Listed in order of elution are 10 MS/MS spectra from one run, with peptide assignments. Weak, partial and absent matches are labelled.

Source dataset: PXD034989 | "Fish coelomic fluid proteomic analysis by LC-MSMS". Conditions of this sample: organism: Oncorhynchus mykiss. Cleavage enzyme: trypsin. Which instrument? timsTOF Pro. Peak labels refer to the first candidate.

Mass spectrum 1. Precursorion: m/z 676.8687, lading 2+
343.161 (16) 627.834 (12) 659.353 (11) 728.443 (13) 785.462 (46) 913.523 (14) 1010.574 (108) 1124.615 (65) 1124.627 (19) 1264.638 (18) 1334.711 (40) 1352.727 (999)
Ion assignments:
728.44,y6
785.46,y7 +G
913.52,y8 +Q
1010.57,y9 +P
1124.62,y10 +N
343.16,b3 +VEN
1352.73,precursor
Assignment: VENPQGSQRPLK
Assignment confidence: high, 90%
Formula: C57H97N19O19
Precursor mass error: +1.5 ppm
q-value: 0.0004
Stretches of unproven order: V1-E2, S7-K12

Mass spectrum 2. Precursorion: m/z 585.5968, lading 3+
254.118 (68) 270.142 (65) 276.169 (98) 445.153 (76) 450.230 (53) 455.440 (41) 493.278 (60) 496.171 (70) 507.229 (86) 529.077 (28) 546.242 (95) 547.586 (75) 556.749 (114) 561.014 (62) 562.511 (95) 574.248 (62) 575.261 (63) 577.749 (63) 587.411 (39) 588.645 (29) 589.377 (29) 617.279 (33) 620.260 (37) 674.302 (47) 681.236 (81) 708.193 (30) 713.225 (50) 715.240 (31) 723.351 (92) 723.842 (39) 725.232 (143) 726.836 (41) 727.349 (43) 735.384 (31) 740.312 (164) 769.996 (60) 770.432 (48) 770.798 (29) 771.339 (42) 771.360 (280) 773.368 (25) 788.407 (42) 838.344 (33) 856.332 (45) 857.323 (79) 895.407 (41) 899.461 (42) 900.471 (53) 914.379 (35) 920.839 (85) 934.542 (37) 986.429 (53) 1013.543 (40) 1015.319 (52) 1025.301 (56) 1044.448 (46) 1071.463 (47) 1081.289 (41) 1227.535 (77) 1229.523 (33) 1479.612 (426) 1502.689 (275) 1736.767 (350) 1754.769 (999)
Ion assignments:
276.17,y2 +TR
617.28,y5 +PED
674.30,y6 +G
771.36,y7 +P
899.46,y8 +K
450.23,y8++
723.35,y13++
1502.69,y14 +G
496.17,b5
856.33,b8 +SC[+57.0215]I
1479.61,b14
740.31,b14++
725.23,b7-H2O
1754.77,precursor
Assignment: DHGGESC[+57.0215]IKPGPEDTR
Assignment confidence: very high, 99%
Formula: C70H111N23O28S
Precursor mass error: -0.2 ppm
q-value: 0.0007
Stretches of unproven order: D1-H2, G4-E5, S6-I8, P12-D14, T15-R16

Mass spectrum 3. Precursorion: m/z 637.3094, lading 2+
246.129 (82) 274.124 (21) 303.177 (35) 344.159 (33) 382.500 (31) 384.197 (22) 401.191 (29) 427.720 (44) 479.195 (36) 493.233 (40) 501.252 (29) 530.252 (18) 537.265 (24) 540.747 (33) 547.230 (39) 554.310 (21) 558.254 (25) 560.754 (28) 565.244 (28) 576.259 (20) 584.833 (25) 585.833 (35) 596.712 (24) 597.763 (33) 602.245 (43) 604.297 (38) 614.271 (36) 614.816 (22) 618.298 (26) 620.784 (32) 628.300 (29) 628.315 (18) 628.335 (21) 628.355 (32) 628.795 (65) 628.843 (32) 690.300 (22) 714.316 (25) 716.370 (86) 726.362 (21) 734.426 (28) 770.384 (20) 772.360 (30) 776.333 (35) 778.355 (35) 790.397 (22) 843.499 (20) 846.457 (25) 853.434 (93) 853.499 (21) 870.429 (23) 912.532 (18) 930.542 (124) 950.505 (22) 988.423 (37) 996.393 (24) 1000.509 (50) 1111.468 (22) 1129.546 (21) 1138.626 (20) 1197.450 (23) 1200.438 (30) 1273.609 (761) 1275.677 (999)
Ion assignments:
716.37,y6
853.43,y7 +H
1000.51,y8 +F
274.12,b2 +C[+57.0215]L
558.25,b4 +FH
246.13,a2
628.30,precursor-H2O++
628.80,precursor-NH3++
Assignment: C[+57.0215]LFHVNQNNK
Assignment confidence: high, 90%
Formula: C54H84N18O16S
Precursor mass error: +0.7 ppm
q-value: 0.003
Stretches of unproven order: C1-L2, V5-K10

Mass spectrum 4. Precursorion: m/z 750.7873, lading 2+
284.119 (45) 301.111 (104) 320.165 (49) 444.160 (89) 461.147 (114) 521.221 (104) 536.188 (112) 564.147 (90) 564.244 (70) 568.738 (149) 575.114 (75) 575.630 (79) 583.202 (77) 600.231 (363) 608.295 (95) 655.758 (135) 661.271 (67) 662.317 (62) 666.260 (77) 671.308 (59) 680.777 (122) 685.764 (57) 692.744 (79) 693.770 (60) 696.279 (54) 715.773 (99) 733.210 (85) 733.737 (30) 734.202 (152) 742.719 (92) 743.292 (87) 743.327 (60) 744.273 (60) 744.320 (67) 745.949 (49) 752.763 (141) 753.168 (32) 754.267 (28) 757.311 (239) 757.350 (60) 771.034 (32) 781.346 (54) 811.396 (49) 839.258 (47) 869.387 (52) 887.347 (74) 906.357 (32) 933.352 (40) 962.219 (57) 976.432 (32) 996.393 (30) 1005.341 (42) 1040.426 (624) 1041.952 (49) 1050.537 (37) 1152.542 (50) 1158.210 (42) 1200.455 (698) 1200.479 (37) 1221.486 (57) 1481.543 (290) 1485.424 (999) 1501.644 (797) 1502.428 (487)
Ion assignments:
757.31,y5
1040.43,y8 +PGE
1200.46,y9 +C[+57.0215]
301.11,b3 +DGQ
461.15,b4 +C[+57.0215]
744.27,b7 +PGE
976.43,y8-CH4SO
655.76,y10-H2O++
583.20,int(QM[+15.9949]C[+57.0215]F)
Assignment: DGQC[+57.0215]PGEQM[+15.9949]C[+57.0215]FR
Assignment confidence: high, 90%
Formula: C58H89N19O22S3
Precursor mass error: +0.6 ppm
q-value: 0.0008
Stretches of unproven order: D1-Q3, P5-E7, Q8-R12

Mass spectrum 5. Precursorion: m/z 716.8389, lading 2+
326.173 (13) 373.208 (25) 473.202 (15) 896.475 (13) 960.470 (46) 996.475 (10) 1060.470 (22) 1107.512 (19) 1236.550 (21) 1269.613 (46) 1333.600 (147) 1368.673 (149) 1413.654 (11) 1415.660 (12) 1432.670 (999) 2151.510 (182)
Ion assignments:
373.21,y3 +PEK
960.47,y8
1107.51,y9 +M[+15.9949]
1236.55,y10 +E
1333.60,y11 +P
326.17,b3 +VPE
473.20,b4 +M[+15.9949]
1060.47,b9
896.48,y8-CH4SO
996.48,b9-CH4SO
1432.67,precursor
Assignment: VPEM[+15.9949]PEM[+15.9949]TLPEK
Assignment confidence: high, 90%
Formula: C61H101N13O22S2
Precursor mass error: +0.5 ppm
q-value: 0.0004
Stretches of unproven order: P5-L9, P10-K12

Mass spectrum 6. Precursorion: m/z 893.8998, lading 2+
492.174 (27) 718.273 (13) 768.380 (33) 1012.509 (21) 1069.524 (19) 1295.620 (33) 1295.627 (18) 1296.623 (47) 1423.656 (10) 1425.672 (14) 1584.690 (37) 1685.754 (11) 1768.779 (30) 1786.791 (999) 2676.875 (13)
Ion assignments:
768.38,y7
1012.51,y9 +PF
1069.52,y10 +G
1295.62,y12 +PE
1584.69,y14 +C[+57.0215]E
1685.75,y15 +T
492.17,b4
718.27,b6 +PE
1786.79,precursor
1296.62,y12 isotope
Assignment: TTC[+57.0215]EPEGPFPC[+57.0215]GHLGK
Assignment confidence: high, 90%
Formula: C76H115N21O25S2
Precursor mass error: +2.0 ppm
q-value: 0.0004
Stretches of unproven order: C3-E4, P5-E6, P8-F9, P10-K16

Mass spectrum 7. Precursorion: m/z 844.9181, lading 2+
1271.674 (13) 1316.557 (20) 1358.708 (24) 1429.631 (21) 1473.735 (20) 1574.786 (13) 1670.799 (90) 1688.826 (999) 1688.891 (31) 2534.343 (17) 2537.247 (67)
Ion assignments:
1271.67,y11
1358.71,y12 +S
1473.74,y13 +D
1574.79,y14 +T
1316.56,b12
1429.63,b13 +L
1688.83,precursor
Assignment: NTDSANYNHDIALIK
Assignment confidence: high, 90%
Formula: C72H113N21O26
Precursor mass error: +3.0 ppm
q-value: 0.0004
Stretches of unproven order: A5-A12, I14-K15

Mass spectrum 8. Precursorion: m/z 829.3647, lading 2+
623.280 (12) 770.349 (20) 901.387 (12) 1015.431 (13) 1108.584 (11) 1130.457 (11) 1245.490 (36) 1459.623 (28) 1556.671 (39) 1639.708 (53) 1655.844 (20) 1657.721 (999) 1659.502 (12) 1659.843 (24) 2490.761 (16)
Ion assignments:
623.28,y6
770.35,y7 +F
901.39,y8 +M
1015.43,y9 +N
1130.46,y10 +D
1245.49,y11 +D
1459.62,y13 +TI
1556.67,y14 +P
1657.72,precursor
Assignment: TPTIDDNMFC[+57.0215]TGASK
Assignment confidence: high, 90%
Formula: C68H108N18O26S2
Precursor mass error: +1.5 ppm
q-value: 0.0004
Stretches of unproven order: T3-I4, C10-K15

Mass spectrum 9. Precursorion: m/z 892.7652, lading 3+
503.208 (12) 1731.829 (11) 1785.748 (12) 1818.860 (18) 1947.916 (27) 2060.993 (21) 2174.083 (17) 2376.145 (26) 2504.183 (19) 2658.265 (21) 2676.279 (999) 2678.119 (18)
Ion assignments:
1731.83,y16
1818.86,y17 +S
1947.92,y18 +E
2060.99,y19 +I
2174.08,y20 +L
2376.15,y22 +SD
2504.18,y23 +Q
503.21,b5
2676.28,precursor
Assignment: ATQSDLIESPWHGLSHASNAIDGNR
Assignment confidence: high, 90%
Formula: C113H174N36O40
Precursor mass error: +1.9 ppm
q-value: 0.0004
Stretches of unproven order: A1-T2, S4-D5, P10-R25

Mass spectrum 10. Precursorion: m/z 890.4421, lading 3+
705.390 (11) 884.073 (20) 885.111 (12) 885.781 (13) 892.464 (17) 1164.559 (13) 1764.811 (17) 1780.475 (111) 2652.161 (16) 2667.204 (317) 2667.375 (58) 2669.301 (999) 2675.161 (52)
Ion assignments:
1164.56,y20++
705.39,b7
2669.30,precursor
Assignment: GKGVSLYAPSHGLQEVYFDSNSWK
Assignment confidence: low, 60%